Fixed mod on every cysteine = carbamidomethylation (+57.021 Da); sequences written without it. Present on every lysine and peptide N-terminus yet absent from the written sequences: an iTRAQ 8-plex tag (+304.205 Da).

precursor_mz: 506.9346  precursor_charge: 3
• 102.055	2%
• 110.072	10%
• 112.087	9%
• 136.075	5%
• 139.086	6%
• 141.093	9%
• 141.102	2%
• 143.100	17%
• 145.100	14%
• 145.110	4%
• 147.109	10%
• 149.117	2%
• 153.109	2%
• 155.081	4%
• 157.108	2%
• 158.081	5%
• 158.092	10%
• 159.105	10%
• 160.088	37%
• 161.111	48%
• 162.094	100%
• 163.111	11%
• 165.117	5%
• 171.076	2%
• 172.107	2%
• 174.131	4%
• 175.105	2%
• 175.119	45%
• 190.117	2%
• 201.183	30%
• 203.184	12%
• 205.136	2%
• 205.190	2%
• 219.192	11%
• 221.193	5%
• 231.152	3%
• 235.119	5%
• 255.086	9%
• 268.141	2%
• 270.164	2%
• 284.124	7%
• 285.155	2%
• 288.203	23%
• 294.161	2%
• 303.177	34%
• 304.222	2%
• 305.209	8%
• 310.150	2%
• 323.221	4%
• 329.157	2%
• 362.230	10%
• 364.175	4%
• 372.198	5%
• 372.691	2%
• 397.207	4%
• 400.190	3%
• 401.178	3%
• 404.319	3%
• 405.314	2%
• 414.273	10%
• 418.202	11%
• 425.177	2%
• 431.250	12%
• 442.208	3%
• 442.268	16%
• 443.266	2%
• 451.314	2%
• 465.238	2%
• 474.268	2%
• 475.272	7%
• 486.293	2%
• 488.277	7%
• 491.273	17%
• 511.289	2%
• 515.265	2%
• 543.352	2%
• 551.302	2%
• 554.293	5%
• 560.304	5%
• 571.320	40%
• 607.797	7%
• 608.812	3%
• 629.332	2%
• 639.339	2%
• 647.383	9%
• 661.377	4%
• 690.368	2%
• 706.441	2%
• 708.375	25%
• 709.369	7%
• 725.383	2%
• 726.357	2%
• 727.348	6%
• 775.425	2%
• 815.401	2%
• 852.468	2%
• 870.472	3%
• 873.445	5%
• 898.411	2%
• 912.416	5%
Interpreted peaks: 175.119 (y1), 303.177 (y3), 418.202 (y4), 372.691 (y7++), 362.230 (b1), 491.273 (b2), 661.377 (b4), 775.425 (b5), 551.302 (b8++), 608.812 (b9++), 157.108 (y1-H2O), 158.092 (y1-NH3), 400.190 (y4-H2O), 401.178 (y4-NH3), 726.357 (y7-H2O), 727.348 (y7-NH3), 364.175 (y7-NH3++), 898.411 (y9-NH3), 870.472 (b6-H2O), 102.055 (imm E), 112.087 (imm R-NH3)
Possible identities:
1. GEIGNP[Oxidation]GRDGAR, 70%

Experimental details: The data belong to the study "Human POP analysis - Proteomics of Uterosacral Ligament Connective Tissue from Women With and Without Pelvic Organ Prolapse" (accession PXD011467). Sample species: Homo sapiens. Protease for the digest: trypsin. Instrument | Q Exactive.